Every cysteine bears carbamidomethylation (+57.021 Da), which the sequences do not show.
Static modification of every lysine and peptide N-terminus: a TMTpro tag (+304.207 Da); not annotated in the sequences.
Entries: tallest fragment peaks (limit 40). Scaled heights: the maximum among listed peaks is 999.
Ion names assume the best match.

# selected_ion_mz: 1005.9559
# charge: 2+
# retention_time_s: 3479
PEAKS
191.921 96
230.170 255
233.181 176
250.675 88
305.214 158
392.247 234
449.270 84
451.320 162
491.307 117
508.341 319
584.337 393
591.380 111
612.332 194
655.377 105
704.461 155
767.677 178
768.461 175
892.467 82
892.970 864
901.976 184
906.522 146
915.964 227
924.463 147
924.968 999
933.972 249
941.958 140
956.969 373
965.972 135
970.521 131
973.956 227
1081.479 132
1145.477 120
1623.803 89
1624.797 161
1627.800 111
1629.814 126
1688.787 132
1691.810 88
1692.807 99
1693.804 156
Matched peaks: [(305.214, "whole tag"), (392.247, "b1"), (449.270, "b2"), (451.320, "y1"), (508.341, "y2"), (584.337, "a3"), (591.380, "y3-CH4SO"), (612.332, "b3"), (655.377, "y3"), (704.461, "y4-CH4SO"), (768.461, "y4"), (906.522, "y6-CH4SO"), (956.969, "precursor-H3PO4 2+"), (970.521, "y6"), (973.956, "precursor-CH4SO 2+"), (1145.477, "b8-H3PO4")]
Peptide matches:
- SGYM[Oxidation]S[Phospho]DSDLM[Oxidation]GK | 0.98
Modified residues: oxidation on M4, phosphorylation on S5 and oxidation on M10; Elemental formula: C68[13C]14H134N15[15N]4O32PS2; Precursor mass error: +0.0 ppm; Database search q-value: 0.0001; Organism: Mus musculus; Measured neutral mass: 2009.897 Da

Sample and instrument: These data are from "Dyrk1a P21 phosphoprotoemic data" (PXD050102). The sample was sourced from Mus musculus. The proteins had been digested by trypsin. Instrument = Orbitrap Fusion; fragmentation = HCD.